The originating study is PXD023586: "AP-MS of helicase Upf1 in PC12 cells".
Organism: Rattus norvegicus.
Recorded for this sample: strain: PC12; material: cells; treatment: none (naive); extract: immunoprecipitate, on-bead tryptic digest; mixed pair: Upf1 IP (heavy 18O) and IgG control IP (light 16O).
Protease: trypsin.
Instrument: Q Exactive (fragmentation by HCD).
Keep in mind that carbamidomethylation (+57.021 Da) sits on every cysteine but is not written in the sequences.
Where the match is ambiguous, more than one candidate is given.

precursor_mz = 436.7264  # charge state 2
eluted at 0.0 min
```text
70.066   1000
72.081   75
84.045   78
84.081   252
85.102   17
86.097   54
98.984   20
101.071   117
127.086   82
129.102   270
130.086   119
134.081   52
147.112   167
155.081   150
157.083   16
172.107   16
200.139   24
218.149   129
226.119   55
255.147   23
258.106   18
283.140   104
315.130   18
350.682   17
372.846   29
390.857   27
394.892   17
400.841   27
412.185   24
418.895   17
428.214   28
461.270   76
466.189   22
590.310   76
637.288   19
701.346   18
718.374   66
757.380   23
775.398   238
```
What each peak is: y1 +K (147.112), y2 +A (218.149), y6 (718.374), y7 +G (775.398), b2 +PG (155.081), y1-H2O (129.102), y1-NH3 (130.086), y2-H2O (200.139), y6-NH3 (701.346), y6-H2O²⁺ (350.682), y7-H2O (757.380), b6-H2O (637.288), a2 (127.086), prec-NH3²⁺ (428.214), int QE (258.106), immonium P (70.066), immonium E-H2O (84.045), immonium K-NH3 (84.081), immonium Q (101.071)
Proposed sequence: PGDKQEAK (high)
PTMs: none
Elemental formula: C36H61N11O14
Precursor error: -1.9 ppm
Bonds covered: 4 of 7
From protein: Leucine-rich repeat-containing protein 46 (Lrrc46, Q6AXZ2)
Location: 2-9
Taxon: Rattus norvegicus
Neutral mass: 871.438 Da
Stretches of unproven order: D3-E6